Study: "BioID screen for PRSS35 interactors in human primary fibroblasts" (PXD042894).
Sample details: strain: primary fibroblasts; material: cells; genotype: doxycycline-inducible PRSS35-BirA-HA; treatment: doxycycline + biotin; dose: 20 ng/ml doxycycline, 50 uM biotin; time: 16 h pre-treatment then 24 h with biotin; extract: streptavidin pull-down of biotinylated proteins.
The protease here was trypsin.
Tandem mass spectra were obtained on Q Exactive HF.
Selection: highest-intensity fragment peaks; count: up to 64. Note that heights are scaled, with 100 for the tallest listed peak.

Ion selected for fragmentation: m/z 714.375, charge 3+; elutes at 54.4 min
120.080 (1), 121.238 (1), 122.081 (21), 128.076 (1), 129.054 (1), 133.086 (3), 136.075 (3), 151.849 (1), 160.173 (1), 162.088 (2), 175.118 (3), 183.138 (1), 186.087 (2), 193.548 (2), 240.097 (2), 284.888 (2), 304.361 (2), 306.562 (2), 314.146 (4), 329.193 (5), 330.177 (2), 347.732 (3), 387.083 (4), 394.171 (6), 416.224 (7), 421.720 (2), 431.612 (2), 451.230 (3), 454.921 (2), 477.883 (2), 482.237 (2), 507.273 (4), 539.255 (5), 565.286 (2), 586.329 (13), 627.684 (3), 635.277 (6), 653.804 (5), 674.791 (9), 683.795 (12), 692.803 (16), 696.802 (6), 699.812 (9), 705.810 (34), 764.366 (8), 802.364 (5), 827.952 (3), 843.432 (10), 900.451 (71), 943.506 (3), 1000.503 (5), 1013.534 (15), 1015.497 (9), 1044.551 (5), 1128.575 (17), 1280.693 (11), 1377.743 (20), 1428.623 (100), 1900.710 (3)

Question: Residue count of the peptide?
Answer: Length: 24 residues.

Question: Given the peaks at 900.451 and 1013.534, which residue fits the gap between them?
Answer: The residue matching the gap of 113.083 is leucine or isoleucine (L/I), residue mass 113.084.

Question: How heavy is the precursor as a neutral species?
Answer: A neutral mass of 2140.103 Da follows from (m/z − 1.00728) × 3.

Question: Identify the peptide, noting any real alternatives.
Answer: GAQGPAGPAGPPGLIGEQGISGPR
Reliability: 0.99

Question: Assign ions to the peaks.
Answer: {"128.076": "y(2)-NH3++", "175.118": "y(1)", "186.087": "int QG", "240.097": "b(3)-NH3", "314.146": "b(4)", "329.193": "y(3)", "394.171": "b(5)-NH3", "416.224": "y(4)", "451.230": "int PAGPAG", "482.237": "b(6)", "507.273": "y(10)++", "539.255": "b(7)", "586.329": "y(6)", "764.366": "b(10)", "843.432": "y(8)", "900.451": "y(9)", "1013.534": "y(10)", "1015.497": "b(13)", "1128.575": "b(14)", "1280.693": "y(13)", "1377.743": "y(14)"}

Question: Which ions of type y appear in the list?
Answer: y1, y3, y4, y6, y8, y9, y10, y13 and y14.

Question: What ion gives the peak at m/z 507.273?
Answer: At m/z 507.273 the ion is y(10)++, which denotes the last 10 residues (IGEQGISGPR), charge 2+.